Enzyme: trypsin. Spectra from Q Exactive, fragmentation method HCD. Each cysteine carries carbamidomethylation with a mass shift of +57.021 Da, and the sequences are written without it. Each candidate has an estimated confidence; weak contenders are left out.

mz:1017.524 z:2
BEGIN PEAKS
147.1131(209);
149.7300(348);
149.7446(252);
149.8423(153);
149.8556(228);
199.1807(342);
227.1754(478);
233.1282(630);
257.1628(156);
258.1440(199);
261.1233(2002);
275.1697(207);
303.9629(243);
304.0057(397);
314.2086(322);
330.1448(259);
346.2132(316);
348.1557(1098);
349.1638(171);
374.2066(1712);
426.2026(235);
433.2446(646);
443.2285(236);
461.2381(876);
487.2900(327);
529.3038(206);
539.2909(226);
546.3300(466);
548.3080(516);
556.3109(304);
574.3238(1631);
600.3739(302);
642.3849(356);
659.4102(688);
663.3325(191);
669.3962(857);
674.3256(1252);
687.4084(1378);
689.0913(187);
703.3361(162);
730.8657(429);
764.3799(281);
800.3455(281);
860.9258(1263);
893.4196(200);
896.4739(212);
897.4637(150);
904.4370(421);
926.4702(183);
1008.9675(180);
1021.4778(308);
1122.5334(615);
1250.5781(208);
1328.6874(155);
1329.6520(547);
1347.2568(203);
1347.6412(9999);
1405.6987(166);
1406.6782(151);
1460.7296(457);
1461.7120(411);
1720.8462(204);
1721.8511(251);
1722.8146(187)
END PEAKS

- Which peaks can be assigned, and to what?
  y1 at 147.11 | y2 at 275.17 | y5 at 548.31 | y6 at 663.33 | y7 at 764.38 | y8 at 893.42 | y9 at 1021.48 | y10 at 1122.53 | y11 at 1250.58 | y12 at 1347.64 | y12^2 at 674.33 | y13 at 1460.73 | y13^2 at 730.87 | y15 at 1720.85 | y15^2 at 860.93 | y16^2 at 904.44 | b2 at 227.18 | b3 at 314.21 | b5 at 574.32 | b6 at 687.41 | y2-H2O at 257.16 | y2-NH3 at 258.14 | b5-H2O at 556.31 | b6-H2O at 669.40 | a2 at 199.18 | a5 at 546.33 | a6 at 659.41 | int. PY-CO at 233.13 | int. PY at 261.12 | int. SPY-H2O at 330.14 | int. SPY at 348.16 | int. PYI at 374.21 | int. LSPY at 461.24 | y15 isotope at 1721.85

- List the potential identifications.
  LLSPYIPQTQETDSSVQK
Posterior probability: 99%

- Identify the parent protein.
  Disco interacting B (DIP2B, F1MLE1), residues 125 to 142.

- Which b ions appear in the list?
  b2, b3, b5 and b6.

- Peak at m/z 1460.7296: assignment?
  The ion y13 accounts for m/z 1460.7296: the last 13 residues (IPQTQETDSSVQK), charge 1+.